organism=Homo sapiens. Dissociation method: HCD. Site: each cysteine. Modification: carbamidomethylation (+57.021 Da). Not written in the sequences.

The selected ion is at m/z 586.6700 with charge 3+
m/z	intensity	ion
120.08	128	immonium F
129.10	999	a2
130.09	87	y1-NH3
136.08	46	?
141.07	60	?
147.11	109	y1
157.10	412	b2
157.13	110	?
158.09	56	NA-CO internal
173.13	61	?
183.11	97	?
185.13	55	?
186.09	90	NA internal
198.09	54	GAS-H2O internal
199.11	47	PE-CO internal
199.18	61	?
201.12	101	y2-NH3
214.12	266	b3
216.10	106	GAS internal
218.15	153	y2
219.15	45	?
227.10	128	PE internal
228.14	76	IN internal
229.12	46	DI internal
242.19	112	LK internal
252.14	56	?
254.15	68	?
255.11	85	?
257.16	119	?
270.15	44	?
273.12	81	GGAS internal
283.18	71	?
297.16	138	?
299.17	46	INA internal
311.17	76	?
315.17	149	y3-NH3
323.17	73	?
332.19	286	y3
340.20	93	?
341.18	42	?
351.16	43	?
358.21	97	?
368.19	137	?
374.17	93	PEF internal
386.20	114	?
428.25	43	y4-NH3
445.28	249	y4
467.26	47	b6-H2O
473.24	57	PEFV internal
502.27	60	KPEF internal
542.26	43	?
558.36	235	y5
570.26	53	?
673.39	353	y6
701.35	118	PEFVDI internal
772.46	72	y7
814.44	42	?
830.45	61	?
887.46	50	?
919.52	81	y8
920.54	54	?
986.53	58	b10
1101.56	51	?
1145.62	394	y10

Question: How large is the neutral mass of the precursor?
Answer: 1756.988 Da, found by subtracting 1.00728 from the m/z and multiplying the difference by 3.

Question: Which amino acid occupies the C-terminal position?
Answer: Lysine, i.e. K.

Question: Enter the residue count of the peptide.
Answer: A total of 17 residues.

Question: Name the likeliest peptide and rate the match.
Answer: VGGASLKPEFVDIINAK (confidence 90%)